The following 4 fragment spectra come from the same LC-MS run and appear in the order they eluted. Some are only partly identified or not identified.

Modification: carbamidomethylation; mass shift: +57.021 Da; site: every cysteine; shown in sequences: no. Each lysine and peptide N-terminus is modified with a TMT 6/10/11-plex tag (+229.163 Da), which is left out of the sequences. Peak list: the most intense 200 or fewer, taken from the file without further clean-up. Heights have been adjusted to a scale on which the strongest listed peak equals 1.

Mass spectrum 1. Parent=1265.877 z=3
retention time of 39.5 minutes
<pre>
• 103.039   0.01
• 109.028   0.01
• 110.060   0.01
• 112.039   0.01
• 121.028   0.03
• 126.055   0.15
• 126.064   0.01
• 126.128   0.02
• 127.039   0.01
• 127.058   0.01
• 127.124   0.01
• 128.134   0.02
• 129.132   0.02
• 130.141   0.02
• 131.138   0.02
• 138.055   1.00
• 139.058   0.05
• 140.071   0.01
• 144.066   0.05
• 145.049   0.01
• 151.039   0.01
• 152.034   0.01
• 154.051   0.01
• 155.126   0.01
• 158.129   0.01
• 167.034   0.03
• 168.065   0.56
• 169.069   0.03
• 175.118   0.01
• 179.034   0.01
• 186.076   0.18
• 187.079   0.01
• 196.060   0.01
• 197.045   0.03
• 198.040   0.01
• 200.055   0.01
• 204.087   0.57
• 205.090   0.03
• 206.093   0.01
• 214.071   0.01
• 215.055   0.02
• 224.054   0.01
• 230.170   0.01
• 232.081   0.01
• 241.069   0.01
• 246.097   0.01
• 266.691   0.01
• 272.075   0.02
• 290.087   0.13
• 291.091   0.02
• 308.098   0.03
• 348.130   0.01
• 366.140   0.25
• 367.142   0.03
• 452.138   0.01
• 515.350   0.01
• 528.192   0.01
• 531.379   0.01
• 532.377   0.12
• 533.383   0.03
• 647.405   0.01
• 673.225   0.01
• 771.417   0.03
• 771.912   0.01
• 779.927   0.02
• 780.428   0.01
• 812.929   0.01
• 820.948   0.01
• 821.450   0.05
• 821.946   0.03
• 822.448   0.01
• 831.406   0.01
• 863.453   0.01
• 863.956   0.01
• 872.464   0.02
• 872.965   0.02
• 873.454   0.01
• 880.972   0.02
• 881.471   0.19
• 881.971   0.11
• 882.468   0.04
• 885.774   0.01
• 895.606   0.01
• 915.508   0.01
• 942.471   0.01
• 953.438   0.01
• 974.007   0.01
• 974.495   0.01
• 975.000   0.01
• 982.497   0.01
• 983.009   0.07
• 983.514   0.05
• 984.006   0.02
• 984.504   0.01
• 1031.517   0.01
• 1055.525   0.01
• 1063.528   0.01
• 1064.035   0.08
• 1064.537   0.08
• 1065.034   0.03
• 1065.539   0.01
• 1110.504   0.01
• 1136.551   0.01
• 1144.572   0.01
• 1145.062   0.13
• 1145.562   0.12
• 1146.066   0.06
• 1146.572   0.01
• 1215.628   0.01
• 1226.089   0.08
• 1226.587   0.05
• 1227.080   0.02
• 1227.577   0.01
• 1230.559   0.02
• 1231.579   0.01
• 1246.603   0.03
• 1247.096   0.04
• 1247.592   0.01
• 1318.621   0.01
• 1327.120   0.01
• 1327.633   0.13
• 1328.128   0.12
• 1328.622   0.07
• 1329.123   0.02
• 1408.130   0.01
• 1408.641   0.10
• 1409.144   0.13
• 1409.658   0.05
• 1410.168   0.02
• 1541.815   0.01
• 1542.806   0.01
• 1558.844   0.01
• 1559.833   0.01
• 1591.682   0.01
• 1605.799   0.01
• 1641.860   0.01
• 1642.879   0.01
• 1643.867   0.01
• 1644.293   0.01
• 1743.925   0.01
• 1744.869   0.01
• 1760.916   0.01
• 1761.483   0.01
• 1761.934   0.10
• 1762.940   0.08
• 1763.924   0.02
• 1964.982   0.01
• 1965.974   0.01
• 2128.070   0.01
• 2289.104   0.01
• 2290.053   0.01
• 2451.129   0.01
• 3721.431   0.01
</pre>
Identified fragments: 126.13 (reporter ion); 127.12 (reporter ion); 128.13 (reporter ion); 129.13 (reporter ion); 130.14 (reporter ion); 131.14 (reporter ion); 138.06 (HexNAc fragment oxonium); 139.06 (HexNAc fragment oxonium isotope); 144.07 (HexNAc fragment oxonium); 168.07 (HexNAc-2H2O oxonium); 169.07 (HexNAc-2H2O oxonium isotope); 186.08 (HexNAc-H2O oxonium); 187.08 (HexNAc-H2O oxonium isotope); 204.09 (HexNAc oxonium); 205.09 (HexNAc oxonium isotope); 206.09 (HexNAc oxonium 2nd isotope); 230.17 (tag ion); 290.09 (NeuGc-H2O oxonium); 291.09 (NeuGc-H2O oxonium isotope); 308.10 (NeuGc oxonium); 366.14 (HexHexNAc oxonium); 367.14 (HexHexNAc oxonium isotope); 532.38 (y2); 533.38 (y2 isotope); 779.93 (Y0^2+); 780.43 (Y0^2+ isotope); 881.47 (Y1^2+); 881.97 (Y1^2+ isotope); 882.47 (Y1^2+ 2nd isotope); 915.51 (y5); 983.01 (Y2^2+); 983.51 (Y2^2+ isotope); 1064.04 (Y3^2+); 1064.54 (Y3^2+ isotope); 1065.03 (Y3^2+ 2nd isotope); 1065.54 (Y3^2+ 3rd isotope); 1145.06 (Y4^2+); 1145.56 (Y4^2+ isotope); 1146.07 (Y4^2+ 2nd isotope); 1146.57 (Y4^2+ 3rd isotope); 1226.09 (Y5^2+); 1226.59 (Y5^2+ isotope); 1227.08 (Y5^2+ 2nd isotope); 1227.58 (Y5^2+ 3rd isotope); 1558.84 (Y0); 1761.93 (Y1); 1762.94 (Y1 isotope); 1964.98 (Y2); 1965.97 (Y2 isotope)
Best match: N[Glycan:HexNAc4Hex5NeuGc2]ATQHMDKR - 90%

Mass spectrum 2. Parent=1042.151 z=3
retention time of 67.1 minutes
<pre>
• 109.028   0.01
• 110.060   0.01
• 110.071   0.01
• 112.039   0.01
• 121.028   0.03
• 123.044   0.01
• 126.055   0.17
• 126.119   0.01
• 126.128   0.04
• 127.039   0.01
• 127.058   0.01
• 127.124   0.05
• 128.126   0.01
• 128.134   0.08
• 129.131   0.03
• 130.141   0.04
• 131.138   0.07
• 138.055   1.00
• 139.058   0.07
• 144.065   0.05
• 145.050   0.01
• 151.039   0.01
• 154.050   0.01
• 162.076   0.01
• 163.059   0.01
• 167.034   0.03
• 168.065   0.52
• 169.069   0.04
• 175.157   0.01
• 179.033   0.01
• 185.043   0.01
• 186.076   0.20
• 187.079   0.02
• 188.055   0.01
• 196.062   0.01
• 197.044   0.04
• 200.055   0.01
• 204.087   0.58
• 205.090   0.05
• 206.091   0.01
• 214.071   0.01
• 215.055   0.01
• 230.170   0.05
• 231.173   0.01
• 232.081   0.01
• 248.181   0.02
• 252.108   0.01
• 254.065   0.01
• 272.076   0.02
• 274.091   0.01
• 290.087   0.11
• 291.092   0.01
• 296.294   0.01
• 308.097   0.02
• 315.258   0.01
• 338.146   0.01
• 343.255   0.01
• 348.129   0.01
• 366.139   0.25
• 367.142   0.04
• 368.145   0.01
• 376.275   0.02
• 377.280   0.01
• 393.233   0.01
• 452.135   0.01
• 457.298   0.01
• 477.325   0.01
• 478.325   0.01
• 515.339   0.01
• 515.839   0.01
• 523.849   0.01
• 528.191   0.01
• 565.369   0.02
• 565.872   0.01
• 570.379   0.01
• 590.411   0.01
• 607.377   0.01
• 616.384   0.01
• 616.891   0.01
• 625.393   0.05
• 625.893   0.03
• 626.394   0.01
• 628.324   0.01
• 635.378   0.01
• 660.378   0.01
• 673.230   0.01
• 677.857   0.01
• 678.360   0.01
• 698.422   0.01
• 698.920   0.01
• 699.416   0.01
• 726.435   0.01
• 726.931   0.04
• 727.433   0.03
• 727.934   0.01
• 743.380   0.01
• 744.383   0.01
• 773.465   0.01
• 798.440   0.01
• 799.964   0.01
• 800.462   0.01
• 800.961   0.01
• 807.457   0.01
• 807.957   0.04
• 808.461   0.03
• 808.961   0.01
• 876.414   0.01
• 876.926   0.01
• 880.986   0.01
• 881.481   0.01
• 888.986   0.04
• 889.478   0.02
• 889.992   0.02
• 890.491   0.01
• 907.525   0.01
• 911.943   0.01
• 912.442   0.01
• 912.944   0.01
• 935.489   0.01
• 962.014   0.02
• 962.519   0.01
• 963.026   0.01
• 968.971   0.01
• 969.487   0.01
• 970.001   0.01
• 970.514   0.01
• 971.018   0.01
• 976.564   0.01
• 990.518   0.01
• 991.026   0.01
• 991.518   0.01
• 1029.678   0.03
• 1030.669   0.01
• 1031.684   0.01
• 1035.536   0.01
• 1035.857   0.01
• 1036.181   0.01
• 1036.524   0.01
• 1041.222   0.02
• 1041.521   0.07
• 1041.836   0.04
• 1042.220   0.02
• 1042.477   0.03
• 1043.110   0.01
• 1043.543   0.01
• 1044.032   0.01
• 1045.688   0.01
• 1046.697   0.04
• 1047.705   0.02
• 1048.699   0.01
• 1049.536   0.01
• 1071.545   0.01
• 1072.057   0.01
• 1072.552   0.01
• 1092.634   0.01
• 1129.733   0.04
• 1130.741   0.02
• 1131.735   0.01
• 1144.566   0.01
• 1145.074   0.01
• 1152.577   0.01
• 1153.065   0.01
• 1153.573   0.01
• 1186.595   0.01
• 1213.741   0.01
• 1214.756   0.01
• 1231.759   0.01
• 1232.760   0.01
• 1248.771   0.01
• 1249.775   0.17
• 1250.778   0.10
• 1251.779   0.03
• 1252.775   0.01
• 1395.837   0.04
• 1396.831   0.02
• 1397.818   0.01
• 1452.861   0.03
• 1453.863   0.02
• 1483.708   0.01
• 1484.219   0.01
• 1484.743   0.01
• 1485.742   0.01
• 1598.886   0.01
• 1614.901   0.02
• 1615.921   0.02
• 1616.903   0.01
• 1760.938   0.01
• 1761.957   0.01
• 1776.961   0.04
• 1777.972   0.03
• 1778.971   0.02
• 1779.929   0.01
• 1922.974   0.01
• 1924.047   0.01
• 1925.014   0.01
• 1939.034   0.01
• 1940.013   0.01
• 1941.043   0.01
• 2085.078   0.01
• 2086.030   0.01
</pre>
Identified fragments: none made
Best match: unassigned

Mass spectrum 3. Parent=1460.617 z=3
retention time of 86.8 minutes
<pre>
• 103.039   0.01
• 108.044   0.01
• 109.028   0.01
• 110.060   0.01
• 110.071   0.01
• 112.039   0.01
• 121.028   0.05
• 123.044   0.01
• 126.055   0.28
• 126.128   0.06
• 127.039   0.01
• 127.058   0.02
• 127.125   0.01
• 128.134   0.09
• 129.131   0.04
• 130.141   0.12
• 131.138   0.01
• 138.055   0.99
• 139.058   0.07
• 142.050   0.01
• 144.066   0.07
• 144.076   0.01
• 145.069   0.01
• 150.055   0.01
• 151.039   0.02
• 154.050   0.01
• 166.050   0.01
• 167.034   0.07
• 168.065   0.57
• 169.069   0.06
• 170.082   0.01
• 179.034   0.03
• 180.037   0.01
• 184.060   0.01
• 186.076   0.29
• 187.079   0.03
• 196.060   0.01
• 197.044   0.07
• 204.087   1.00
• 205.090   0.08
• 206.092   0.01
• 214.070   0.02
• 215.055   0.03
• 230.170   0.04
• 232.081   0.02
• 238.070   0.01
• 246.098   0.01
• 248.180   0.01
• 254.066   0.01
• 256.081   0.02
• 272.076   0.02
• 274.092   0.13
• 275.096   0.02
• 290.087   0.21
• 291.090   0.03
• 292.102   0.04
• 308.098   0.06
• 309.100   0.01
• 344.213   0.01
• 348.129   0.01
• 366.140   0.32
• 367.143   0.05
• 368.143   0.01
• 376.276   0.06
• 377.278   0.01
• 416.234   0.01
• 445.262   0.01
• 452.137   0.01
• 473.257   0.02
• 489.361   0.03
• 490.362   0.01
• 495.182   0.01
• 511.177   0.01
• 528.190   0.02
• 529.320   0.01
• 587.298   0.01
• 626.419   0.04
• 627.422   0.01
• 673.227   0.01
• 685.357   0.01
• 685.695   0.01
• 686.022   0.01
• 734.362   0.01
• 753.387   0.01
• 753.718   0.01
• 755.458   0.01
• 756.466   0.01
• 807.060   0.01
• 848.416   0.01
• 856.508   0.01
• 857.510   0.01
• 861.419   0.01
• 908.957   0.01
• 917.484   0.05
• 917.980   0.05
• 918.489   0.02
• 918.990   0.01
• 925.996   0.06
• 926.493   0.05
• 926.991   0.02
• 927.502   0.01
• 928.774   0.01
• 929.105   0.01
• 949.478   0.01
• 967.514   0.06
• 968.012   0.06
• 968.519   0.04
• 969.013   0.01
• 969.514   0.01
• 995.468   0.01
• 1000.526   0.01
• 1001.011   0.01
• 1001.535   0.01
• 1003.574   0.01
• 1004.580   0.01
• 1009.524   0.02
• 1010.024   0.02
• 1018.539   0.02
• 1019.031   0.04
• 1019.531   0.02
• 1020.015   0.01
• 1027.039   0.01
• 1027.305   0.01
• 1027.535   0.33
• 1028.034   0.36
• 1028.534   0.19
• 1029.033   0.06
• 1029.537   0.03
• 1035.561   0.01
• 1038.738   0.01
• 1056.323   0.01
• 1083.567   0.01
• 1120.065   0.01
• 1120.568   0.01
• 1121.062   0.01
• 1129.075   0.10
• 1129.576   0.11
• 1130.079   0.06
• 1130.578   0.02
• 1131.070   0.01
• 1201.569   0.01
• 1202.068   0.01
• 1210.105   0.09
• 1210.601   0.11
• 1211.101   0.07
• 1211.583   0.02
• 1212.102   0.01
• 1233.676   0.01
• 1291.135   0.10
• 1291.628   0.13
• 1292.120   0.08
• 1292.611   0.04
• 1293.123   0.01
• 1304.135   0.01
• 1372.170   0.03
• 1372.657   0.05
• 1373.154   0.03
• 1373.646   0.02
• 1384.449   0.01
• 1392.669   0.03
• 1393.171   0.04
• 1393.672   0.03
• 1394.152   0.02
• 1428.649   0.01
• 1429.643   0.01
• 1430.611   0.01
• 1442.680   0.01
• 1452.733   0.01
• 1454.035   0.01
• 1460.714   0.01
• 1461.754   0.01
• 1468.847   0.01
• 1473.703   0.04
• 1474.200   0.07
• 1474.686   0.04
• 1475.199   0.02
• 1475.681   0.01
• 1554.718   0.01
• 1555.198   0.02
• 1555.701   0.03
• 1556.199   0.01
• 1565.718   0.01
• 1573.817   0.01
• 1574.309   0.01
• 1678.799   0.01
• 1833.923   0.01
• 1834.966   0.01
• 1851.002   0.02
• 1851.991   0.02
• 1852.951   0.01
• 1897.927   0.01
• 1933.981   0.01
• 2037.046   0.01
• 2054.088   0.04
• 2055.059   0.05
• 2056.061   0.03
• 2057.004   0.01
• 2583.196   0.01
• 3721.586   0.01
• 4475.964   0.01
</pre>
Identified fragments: 126.13 (reporter ion); 127.13 (reporter ion); 128.13 (reporter ion); 129.13 (reporter ion); 130.14 (reporter ion); 131.14 (reporter ion); 138.06 (HexNAc fragment oxonium); 139.06 (HexNAc fragment oxonium isotope); 144.07 (HexNAc fragment oxonium); 145.07 (HexNAc fragment oxonium isotope); 168.07 (HexNAc-2H2O oxonium); 169.07 (HexNAc-2H2O oxonium isotope); 186.08 (HexNAc-H2O oxonium); 187.08 (HexNAc-H2O oxonium isotope); 204.09 (HexNAc oxonium); 205.09 (HexNAc oxonium isotope); 206.09 (HexNAc oxonium 2nd isotope); 230.17 (tag ion); 274.09 (NeuAc-H2O oxonium); 275.10 (NeuAc-H2O oxonium isotope); 290.09 (NeuGc-H2O oxonium); 291.09 (NeuGc-H2O oxonium isotope); 292.10 (NeuAc oxonium); 308.10 (NeuGc oxonium); 309.10 (NeuGc oxonium isotope); 344.21 (b1); 366.14 (HexHexNAc oxonium); 367.14 (HexHexNAc oxonium isotope); 368.14 (HexHexNAc oxonium 2nd isotope); 376.28 (y1); 377.28 (y1 isotope); 473.26 (b2); 489.36 (y2); 490.36 (y2 isotope); 528.19 (Hex2HexNAc oxonium); 587.30 (b3); 626.42 (y3); 627.42 (y3 isotope); 685.36 (Y1^3+); 685.70 (Y1^3+ isotope); 755.46 (y4); 756.47 (y4 isotope); 856.51 (y5); 857.51 (y5 isotope); 926.00 (Y0^2+); 926.49 (Y0^2+ isotope); 926.99 (Y0^2+ 2nd isotope); 1003.57 (y6); 1004.58 (y6 isotope); 1027.54 (Y1^2+); 1028.03 (Y1^2+ isotope); 1028.53 (Y1^2+ 2nd isotope); 1029.03 (Y1^2+ 3rd isotope); 1129.08 (Y2^2+); 1129.58 (Y2^2+ isotope); 1130.08 (Y2^2+ 2nd isotope); 1130.58 (Y2^2+ 3rd isotope); 1210.11 (Y3^2+); 1210.60 (Y3^2+ isotope); 1211.10 (Y3^2+ 2nd isotope); 1291.14 (Y4^2+); 1291.63 (Y4^2+ isotope); 1292.12 (Y4^2+ 2nd isotope); 1292.61 (Y4^2+ 3rd isotope)
Best match: NENFN[Glycan:HexNAc4Hex5NeuAc1NeuGc2]FTEHLK isolated at M+1 - 90%

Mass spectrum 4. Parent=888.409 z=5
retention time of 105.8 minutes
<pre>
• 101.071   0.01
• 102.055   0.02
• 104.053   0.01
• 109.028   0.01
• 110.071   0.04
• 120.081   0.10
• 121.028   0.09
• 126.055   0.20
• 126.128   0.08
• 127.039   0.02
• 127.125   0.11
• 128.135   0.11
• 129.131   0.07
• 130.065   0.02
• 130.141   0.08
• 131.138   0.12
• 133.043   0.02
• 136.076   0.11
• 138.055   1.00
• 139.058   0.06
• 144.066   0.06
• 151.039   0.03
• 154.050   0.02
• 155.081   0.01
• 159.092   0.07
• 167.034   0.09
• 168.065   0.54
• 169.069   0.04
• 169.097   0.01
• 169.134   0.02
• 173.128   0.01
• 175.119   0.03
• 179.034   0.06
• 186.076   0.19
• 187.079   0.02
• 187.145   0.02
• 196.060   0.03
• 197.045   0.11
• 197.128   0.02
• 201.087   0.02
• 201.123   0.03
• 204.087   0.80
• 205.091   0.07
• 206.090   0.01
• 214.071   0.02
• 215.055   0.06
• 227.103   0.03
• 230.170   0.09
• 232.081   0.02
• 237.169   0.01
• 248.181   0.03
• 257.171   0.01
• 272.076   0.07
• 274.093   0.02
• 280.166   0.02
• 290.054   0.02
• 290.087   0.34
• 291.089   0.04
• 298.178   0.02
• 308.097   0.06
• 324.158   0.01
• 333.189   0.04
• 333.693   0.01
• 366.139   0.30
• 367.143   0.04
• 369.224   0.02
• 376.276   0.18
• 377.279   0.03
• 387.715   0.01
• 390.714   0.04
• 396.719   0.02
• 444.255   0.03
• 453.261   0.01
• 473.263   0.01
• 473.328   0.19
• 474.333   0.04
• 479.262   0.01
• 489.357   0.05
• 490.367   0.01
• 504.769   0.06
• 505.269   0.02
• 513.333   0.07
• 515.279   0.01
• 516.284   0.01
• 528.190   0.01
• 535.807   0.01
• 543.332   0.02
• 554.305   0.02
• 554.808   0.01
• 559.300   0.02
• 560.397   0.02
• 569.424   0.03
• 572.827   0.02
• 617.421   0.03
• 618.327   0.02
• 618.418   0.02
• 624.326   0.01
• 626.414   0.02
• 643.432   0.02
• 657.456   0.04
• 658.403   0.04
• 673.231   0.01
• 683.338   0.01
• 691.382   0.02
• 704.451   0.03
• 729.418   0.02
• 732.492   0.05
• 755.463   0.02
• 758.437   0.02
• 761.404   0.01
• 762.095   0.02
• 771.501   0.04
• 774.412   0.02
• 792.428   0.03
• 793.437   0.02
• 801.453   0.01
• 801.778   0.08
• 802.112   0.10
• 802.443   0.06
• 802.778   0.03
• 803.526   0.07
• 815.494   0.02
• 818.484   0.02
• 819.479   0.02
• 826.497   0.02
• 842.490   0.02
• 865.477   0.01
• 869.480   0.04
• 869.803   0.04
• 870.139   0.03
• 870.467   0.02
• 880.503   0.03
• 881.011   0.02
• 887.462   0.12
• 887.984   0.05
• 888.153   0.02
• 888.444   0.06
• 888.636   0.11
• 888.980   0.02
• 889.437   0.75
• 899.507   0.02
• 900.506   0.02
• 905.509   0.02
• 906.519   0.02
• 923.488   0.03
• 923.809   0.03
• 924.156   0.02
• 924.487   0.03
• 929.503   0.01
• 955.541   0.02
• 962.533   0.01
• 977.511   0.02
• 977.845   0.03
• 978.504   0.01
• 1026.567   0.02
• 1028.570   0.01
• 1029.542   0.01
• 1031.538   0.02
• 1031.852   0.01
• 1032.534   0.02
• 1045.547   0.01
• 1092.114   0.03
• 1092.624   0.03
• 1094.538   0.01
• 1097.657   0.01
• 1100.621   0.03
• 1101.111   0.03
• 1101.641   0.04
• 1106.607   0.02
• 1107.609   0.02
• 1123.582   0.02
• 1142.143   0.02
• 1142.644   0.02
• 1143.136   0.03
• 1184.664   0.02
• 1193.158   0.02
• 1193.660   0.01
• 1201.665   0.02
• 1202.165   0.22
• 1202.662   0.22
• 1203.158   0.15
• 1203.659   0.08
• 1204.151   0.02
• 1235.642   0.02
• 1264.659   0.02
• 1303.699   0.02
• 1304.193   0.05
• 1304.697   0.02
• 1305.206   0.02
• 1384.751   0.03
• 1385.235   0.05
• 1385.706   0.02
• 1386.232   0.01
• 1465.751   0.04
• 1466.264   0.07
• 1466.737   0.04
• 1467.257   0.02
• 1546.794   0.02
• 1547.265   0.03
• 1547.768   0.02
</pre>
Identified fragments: 102.06 (imm. E); 110.07 (imm. H); 120.08 (imm. F); 126.13 (reporter ion); 127.13 (reporter ion); 128.14 (reporter ion); 129.13 (reporter ion); 130.14 (reporter ion); 131.14 (reporter ion); 138.06 (HexNAc fragment oxonium); 139.06 (HexNAc fragment oxonium isotope); 144.07 (HexNAc fragment oxonium); 168.07 (HexNAc-2H2O oxonium); 169.07 (HexNAc-2H2O oxonium isotope); 186.08 (HexNAc-H2O oxonium); 187.08 (HexNAc-H2O oxonium isotope); 201.09 (AE internal); 204.09 (HexNAc oxonium); 205.09 (HexNAc oxonium isotope); 230.17 (tag ion); 290.09 (NeuGc-H2O oxonium); 291.09 (NeuGc-H2O oxonium isotope); 308.10 (NeuGc oxonium); 366.14 (HexHexNAc oxonium); 367.14 (HexHexNAc oxonium isotope); 369.22 (y4-H2O^2+); 376.28 (y1); 377.28 (y1 isotope); 513.33 (y2); 626.41 (y3); 755.46 (y4); 801.78 (Y1^3+); 802.11 (Y1^3+ isotope); 802.44 (Y1^3+ 2nd isotope); 802.78 (Y1^3+ 3rd isotope); 826.50 (y5); 869.48 (Y2^3+); 923.49 (Y3^3+); 955.54 (y6); 977.51 (Y4^3+); 977.85 (Y4^3+ isotope); 1026.57 (y7); 1031.54 (Y5^3+); 1100.62 (Y0^2+); 1202.17 (Y1^2+); 1202.66 (Y1^2+ isotope); 1203.16 (Y1^2+ 2nd isotope); 1203.66 (Y1^2+ 3rd isotope); 1303.70 (Y2^2+); 1304.19 (Y2^2+ isotope); 1304.70 (Y2^2+ 2nd isotope); 1305.21 (Y2^2+ 3rd isotope); 1384.75 (Y3^2+); 1465.75 (Y4^2+); 1466.26 (Y4^2+ isotope)
Best match: GLGFN[Glycan:HexNAc4Hex5NeuGc2]LTELAEAEIHK isolated at M+1 - 90%

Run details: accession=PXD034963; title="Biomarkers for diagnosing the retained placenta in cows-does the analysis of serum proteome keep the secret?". The sample under study is from Bos taurus. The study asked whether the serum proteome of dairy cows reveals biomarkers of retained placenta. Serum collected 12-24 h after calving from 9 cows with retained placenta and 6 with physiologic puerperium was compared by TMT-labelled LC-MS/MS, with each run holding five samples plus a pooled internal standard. Conditions of this sample: material: serum; time: 12-24 h after calving; mixed groups: retained placenta and physiologic puerperium samples plus pooled internal standard. Enzyme used for proteolysis: trypsin. Instrument for these spectra: Q Exactive.